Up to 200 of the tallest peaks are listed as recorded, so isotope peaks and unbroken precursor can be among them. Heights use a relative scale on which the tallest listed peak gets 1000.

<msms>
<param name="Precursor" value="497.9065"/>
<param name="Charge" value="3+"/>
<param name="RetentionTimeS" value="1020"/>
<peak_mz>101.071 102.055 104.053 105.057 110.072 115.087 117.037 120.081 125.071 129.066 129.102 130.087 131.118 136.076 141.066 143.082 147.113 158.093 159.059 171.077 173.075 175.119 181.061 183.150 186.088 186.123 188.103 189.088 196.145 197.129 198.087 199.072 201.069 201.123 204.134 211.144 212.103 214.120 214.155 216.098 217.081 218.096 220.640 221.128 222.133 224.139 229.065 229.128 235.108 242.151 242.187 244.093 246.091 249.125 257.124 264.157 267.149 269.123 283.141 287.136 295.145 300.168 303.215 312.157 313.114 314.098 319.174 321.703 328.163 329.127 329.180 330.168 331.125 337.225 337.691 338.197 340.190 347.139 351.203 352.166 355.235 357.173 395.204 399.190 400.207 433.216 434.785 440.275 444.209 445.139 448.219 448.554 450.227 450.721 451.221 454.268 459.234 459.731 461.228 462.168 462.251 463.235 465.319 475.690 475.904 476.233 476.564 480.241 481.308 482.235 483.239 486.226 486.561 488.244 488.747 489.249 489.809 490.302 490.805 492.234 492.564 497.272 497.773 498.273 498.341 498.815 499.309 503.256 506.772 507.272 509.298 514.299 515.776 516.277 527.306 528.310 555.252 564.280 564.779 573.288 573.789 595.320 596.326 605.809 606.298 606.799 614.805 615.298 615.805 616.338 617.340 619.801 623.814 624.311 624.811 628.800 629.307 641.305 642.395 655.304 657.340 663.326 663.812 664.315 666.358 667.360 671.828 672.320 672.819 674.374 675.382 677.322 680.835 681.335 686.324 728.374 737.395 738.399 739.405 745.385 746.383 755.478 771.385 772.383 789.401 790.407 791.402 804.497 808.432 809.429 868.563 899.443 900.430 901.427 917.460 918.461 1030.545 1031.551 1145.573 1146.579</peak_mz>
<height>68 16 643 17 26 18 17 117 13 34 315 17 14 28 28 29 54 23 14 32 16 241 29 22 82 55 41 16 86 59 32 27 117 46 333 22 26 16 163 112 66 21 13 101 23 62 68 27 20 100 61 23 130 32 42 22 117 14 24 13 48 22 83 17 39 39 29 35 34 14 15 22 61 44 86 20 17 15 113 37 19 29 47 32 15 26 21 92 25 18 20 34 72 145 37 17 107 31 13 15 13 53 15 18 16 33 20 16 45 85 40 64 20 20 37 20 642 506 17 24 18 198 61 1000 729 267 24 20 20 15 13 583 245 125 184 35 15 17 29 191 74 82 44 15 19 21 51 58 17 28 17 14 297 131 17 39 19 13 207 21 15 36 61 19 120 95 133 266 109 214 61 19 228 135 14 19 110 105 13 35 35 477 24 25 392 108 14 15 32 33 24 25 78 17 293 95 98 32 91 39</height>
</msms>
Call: MNTDLQDFSHKR
Confidence in the match: 0.99
Competing matches: nothing close
Modifications: none; Chemical formula: C62H98N20O21S; Precursor mass error: +2.7 ppm; Intensity explained: 41%; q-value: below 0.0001; From protein: Galactose-1-phosphate uridylyltransferase (Celly_2360, F0RGX4); Taxon: Cellulophaga lytica; Precursor neutral mass: 1490.698 Da
Assignments: y1 175.119 | y2 303.215 | y3 440.275 | y3++ 220.640 | y4 527.306 | y4++ 264.157 | y5 674.374 | y5++ 337.691 | y6 789.401 | y6++ 395.204 | y7 917.460 | y7++ 459.234 | y8 1030.545 | y8++ 515.776 | y9 1145.573 | y9++ 573.288 | y10++ 623.814 | y11++ 680.835 | b2 246.091 | b3 347.139 | b4 462.168 | y1-NH3 158.093 | y4-H2O 509.298 | y5-NH3++ 329.180 | y6-H2O 771.385 | y7-H2O 899.443 | y7-NH3 900.430 | y7-H2O++ 450.227 | y7-NH3++ 450.721 | y8-H2O++ 506.772 | y9-H2O++ 564.280 | y9-NH3++ 564.779 | y10-H2O++ 614.805 | y10-NH3++ 615.298 | y11-H2O++ 671.828 | y11-NH3++ 672.320 | b2-NH3 229.065 | b3-H2O 329.127 | b4-NH3 445.139 | a2 218.096 | precursor-NH3+++ 492.234 | internal NT-CO 188.103 | internal TD-CO 189.088 | internal NT-H2O 198.087 | internal TD-H2O 199.072 | internal NT 216.098 | internal TD 217.081 | internal FS 235.108 | internal QD 244.093 | internal TDL-H2O 312.157 | internal NTD-H2O 313.114 | internal TDL 330.168 | internal NTD 331.125 | internal NTDL 444.209 | imm(Q) 101.071 | imm(M) 104.053 | imm(H) 110.072 | imm(F) 120.081 | imm(M) iso1 105.057 | y7-NH3++ iso1 451.221 | y7++ iso1 459.731 | precursor-NH3+++ iso1 492.564 | y8-H2O++ iso1 507.272 | y8++ iso1 516.277 | y4 iso1 528.310 | y9++ iso1 573.789 | y10-NH3++ iso1 615.805 | y10++ iso1 624.311 | y10++ iso2 624.811 | y11-NH3++ iso1 672.819 | y5 iso1 675.382 | y11++ iso1 681.335 | y6 iso1 790.407 | y7-NH3 iso1 901.427 | y7 iso1 918.461 | y8 iso1 1031.551 | y9 iso1 1146.579
Apparently also in the isolation window: QILKPLER, charge 2, m/z 498.81; its peaks: b2 242.151 | b3 355.235 | y4 514.299 | y5 642.395 | y6 755.478 | y7 868.563

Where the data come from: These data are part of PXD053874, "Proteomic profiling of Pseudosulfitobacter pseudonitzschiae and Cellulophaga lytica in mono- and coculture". Organisms in this study: Cellulophaga lytica and Pseudosulfitobacter pseudonitzschiae. Sample details: material: cells from agar colonies; medium: RMAR agar (1.2% agar). The protease used was trypsin. Fragmentation was carried out by HCD, with Orbitrap Exploris 480 as the instrument.